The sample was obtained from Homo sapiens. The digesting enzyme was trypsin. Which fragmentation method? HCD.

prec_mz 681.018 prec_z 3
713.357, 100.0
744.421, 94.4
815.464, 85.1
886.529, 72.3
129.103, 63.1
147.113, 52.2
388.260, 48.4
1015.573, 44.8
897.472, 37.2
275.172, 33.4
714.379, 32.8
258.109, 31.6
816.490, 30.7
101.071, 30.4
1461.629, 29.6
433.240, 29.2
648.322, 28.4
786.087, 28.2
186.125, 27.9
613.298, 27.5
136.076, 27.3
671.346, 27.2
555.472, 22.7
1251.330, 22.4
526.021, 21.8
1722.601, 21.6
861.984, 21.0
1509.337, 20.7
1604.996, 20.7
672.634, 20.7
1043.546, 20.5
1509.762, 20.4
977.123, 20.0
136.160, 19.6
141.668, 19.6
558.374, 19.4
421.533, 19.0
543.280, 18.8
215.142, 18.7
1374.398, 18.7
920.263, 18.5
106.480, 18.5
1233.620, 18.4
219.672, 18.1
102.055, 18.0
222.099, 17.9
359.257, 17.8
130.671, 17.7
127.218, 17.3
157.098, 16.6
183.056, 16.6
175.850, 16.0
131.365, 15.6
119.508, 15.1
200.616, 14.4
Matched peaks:
mz,ion
147.113,y1 +K
275.172,y3 +GA
388.260,y4 +L
744.421,y8
815.464,y9 +A
713.357,b8
613.298,b13++
129.103,y1-H2O
101.071,a2
258.109,int(AGE)
102.055,immonium E
Call: AGGKPSQSPSQEAAGEAVLGAK isolated at M+1 [90%]
Modifications: none; Share of listed intensity explained: 36%; Backbone bonds with an ion: 6 of 21; Protein: Tyrosine-protein kinase ABL1 (ABL1, P00519); Position in protein: 910-931